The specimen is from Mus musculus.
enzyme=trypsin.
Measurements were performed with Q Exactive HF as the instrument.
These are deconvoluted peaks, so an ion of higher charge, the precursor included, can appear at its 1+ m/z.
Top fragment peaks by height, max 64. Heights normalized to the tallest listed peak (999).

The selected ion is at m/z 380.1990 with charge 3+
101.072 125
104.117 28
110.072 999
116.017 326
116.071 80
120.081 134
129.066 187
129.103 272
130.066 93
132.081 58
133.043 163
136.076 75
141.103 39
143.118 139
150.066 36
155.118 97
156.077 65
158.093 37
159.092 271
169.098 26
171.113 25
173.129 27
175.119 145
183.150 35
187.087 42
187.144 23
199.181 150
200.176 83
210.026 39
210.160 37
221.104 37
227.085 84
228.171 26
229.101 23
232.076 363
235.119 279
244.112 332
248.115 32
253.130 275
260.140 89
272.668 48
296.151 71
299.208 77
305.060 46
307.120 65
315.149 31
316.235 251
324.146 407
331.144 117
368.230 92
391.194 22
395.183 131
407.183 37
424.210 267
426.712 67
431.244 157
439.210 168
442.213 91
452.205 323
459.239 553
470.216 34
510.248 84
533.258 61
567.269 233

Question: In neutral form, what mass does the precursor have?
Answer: 1137.575 Da; that is (m/z − 1.00728) times 3.

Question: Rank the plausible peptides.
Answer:
1. KVAC[Carbamidomethyl]IGAWHP, probability 0.99

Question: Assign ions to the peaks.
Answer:
immonium H: 110.072
b4: 459.239
int GAWH: 452.205
y2-H2O: 235.119
y2: 253.130
immonium W: 159.092
y5: 567.269
y3: 439.210
immonium C(cam): 133.043
a4: 431.244
int AWH: 395.183
int VAC[Carbamidomethyl]: 331.144
b4-NH3: 442.213
y4: 510.248
a2: 200.176
y1: 116.071
b3: 299.208
b3-H2O++: 141.103
b2-H2O: 210.160
int GAW: 315.149
b2: 228.171

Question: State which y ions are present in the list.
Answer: y1, y2, y3, y4 and y5.

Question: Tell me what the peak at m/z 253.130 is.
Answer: For m/z 253.130, the assignment is y2: the last 2 residues (HP), charge 1+.